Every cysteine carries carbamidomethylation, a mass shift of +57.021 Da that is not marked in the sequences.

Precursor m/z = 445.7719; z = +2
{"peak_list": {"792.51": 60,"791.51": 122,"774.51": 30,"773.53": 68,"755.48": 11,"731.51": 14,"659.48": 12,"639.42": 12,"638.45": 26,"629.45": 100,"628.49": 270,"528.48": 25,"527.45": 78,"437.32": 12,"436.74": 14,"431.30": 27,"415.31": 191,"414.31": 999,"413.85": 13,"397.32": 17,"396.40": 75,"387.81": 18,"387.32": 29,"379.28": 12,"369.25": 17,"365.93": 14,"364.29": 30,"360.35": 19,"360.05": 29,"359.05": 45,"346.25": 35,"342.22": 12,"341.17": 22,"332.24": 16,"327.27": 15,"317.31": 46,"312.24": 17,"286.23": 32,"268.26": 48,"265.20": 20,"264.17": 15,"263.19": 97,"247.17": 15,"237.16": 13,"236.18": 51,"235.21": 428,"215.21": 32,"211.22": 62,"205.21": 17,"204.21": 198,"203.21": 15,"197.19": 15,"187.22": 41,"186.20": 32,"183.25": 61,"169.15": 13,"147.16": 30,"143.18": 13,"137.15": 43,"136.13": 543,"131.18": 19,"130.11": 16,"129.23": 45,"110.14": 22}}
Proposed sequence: VYTIPLGK
Assignment confidence: very high, 99%
Calculated mass: 889.5273 Da
Share of listed intensity explained: 77%
Bonds covered: 7 of 7
From protein: Large ribosomal subunit protein eL31 (rpl31e, A9A1I0)
Position in protein: 8-15
Precursor neutral mass: 889.529 Da
Assignments:
129.23  y1-H2O
136.13  imm(Y)
147.16  y1
186.20  y2-H2O
187.22  y2-NH3
204.21  y2
235.21  a2
263.19  b2
317.31  y3
346.25  b3-H2O
364.29  b3
414.31  y4
415.31  y4 M+1
527.45  y5
528.48  y5 M+1
628.49  y6
629.45  y6 M+1
773.53  y7-H2O
791.51  y7
792.51  y7 M+1

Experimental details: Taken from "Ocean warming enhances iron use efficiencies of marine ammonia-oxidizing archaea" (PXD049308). Sample: Nitrosopumilus maritimus SCM1. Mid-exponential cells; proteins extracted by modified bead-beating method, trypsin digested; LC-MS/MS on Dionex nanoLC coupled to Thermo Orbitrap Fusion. Sample conditions: strain: SCM1; material: whole cells; medium: trace metal clean medium with 1 mM ammonia. The digest was prepared with trypsin. Instrument for these spectra: Orbitrap Fusion. Fragment masses are of low resolution, good to about 0.5 m/z.